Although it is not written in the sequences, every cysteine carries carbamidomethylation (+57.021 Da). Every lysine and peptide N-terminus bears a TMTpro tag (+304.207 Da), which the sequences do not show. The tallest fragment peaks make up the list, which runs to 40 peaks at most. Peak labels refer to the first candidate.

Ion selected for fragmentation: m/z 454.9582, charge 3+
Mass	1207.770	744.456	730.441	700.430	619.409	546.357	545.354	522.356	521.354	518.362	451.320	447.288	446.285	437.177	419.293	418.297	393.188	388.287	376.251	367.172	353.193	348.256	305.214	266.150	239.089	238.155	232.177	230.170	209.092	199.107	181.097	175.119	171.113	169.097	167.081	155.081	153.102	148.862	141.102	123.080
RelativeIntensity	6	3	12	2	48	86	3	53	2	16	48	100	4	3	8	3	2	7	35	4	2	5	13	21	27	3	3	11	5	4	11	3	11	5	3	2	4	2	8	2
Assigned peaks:
  451.320 y1
  522.356 y2
  619.409 y3
  376.251 b1
  447.288 b2
  546.357 b3
  744.456 b5
  348.256 a1
  419.293 a2
  518.362 a3
  141.102 internal PA-CO
  169.097 internal PA
  171.113 internal AV
  181.097 internal PT-H2O
  199.107 internal PT
  305.214 whole tag
Likeliest peptide: AAVPTPAK
Probability correct: 99%
Modified residues: only the fixed ones
Monoisotopic mass: 1361.8528 Da
Error: -0.0 ppm
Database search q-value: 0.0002
Observed mass: 1361.853 Da
Stretches of unproven order: P4-T5

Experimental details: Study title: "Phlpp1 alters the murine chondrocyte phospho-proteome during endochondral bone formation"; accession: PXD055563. Sample organism: Mus musculus. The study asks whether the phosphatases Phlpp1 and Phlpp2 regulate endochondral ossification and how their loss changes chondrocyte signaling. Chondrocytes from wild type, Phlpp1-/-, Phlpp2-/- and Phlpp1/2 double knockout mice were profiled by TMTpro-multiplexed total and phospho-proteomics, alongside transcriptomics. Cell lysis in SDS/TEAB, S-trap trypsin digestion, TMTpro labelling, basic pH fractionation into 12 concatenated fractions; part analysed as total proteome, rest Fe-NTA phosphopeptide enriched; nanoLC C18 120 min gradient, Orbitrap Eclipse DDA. Sample details: material: chondrocytes; extract: phosphopeptide enriched (Fe-NTA); fraction: 11. Cleaved with trypsin.